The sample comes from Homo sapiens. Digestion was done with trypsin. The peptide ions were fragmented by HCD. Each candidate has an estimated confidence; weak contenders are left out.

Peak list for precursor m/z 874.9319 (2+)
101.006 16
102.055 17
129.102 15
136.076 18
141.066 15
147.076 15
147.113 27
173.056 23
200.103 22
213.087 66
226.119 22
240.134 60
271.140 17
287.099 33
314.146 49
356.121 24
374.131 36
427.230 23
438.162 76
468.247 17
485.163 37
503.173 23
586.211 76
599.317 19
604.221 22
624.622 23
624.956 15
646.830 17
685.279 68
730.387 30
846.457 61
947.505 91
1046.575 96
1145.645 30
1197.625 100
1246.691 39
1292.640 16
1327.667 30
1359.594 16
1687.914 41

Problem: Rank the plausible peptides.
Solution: (carb)-ENSETVVTGSLDDLVK - 0.99

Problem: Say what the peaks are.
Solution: immonium E at 102.055; y1-H2O at 129.102; y1 at 147.113; b1 at 173.056; b2 at 287.099; b3-H2O at 356.121; b3 at 374.131; b4-H2O at 485.163; b4 at 503.173; b5-H2O at 586.211; b5 at 604.221; b6-H2O at 685.279; y8 at 846.457; y9 at 947.505; y10 at 1046.575; y11 at 1145.645; y12 at 1246.691